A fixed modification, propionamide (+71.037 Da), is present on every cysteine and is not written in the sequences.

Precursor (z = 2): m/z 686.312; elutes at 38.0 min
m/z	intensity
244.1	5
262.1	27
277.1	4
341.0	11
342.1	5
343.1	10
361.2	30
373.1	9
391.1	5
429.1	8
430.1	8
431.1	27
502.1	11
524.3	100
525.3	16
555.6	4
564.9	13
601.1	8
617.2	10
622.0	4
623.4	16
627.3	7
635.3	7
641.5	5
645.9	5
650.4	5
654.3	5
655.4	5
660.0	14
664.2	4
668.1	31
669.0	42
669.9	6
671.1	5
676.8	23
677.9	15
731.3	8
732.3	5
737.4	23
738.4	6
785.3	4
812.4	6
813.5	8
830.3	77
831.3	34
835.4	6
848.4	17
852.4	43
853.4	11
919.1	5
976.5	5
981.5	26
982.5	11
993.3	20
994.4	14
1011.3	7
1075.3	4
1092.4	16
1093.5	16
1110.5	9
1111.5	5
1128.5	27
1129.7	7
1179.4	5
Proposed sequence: ENFEDNVYVSR
Confidence: firm, 99%
Alternative assignments: none
PTMs: none
Formula: C59H86N16O22
Calculated mass: 1370.6103 Da
Bond coverage: 9 of 10
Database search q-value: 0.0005
Neutral mass: 1370.609 Da
Peak labels: 244.1 -> b2, 262.1 -> y2, 361.2 -> y3, 373.1 -> b3-H2O, 391.1 -> b3, 502.1 -> b4-H2O, 524.3 -> y4, 525.3 -> y4 M+1, 564.9 -> y9 2+, 617.2 -> b5-H2O, 622.0 -> y10 2+, 623.4 -> y5, 635.3 -> b5, 731.3 -> b6-H2O, 737.4 -> y6, 738.4 -> y6 M+1, 830.3 -> b7-H2O, 831.3 -> b7-H2O M+1, 835.4 -> y7-NH3, 848.4 -> b7, 852.4 -> y7, 853.4 -> y7 M+1, 981.5 -> y8, 982.5 -> y8 M+1, 1011.3 -> b8, 1092.4 -> b9-H2O, 1110.5 -> b9, 1128.5 -> y9, 1129.7 -> y9 M+1

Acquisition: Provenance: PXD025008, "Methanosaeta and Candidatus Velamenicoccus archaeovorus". Recorded for this sample: run type: fraction series; organism: Methanosaeta and Candidatus Velamenicoccus archaeovorus (enrichment culture); material: cells; medium: methanogenic medium with limonene as carbon source; fraction: gel slice 01. Digest: trypsin. The instrument was LTQ Orbitrap Velos, and the fragmentation method was CID. The fragment scans are low resolution (about ±0.5 m/z).